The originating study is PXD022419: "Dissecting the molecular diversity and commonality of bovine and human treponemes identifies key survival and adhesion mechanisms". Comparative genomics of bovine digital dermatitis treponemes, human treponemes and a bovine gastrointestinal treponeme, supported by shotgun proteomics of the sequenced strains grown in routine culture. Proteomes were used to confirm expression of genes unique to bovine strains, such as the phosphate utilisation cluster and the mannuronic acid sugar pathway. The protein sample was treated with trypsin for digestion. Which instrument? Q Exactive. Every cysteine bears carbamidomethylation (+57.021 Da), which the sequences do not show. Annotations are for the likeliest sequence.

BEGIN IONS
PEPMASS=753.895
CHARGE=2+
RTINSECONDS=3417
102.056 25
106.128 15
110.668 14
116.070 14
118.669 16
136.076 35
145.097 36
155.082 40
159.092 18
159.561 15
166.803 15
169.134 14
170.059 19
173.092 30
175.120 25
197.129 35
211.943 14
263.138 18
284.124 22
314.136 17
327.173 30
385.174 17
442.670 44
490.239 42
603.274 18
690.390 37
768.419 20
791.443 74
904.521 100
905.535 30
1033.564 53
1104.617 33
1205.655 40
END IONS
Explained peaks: {"immonium E": 102.056, "a2": 145.097, "b2-H2O": 155.082, "b2": 173.092, "y1": 175.120, "b3-H2O": 284.124, "b4-H2O": 385.174, "b6": 603.274, "y6": 690.390, "y7": 791.443, "y8": 904.521, "y9": 1033.564, "y10": 1104.617, "y11": 1205.655}
Candidates:
1) ATETAEITAVMLTR (confident)
Intensity explained: 56%
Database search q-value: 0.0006
Source protein: Fibronectin type-III domain-containing protein (HMPREF9195_00674, A0AA87NW58)
Residues: 318-331
Neutral mass: 1505.775 Da